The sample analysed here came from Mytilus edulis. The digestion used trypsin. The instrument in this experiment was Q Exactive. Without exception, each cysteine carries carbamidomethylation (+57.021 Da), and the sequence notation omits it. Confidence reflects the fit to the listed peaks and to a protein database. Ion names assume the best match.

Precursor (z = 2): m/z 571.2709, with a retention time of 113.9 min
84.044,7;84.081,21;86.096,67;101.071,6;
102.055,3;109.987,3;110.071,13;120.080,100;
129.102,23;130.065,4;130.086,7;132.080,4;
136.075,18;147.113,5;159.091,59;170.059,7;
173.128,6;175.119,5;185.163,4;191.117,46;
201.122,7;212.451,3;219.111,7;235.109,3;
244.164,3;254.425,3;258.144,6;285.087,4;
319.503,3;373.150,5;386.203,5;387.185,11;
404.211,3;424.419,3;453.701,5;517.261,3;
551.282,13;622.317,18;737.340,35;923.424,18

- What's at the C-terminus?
  That is lysine (K).

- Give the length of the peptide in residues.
  It contains 9 residues.

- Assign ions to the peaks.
    147.11 y1
  404.21 y3
  551.28 y4
  622.32 y5
  737.34 y6
  923.42 y7
  219.11 b2
  129.10 y1-H2O
  130.09 y1-NH3
  258.14 y2-H2O
  386.20 y3-H2O
  453.70 y7-NH3++
  387.19 b3-H2O
  191.12 a2
  373.15 internal WDA
  84.04 imm(E-H2O)
  84.08 imm(K-NH3)
  101.07 imm(Q)
  102.06 imm(E)
  120.08 imm(F)
  159.09 imm(W)

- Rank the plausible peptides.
  AFWDAFQEK
Certainty: 99%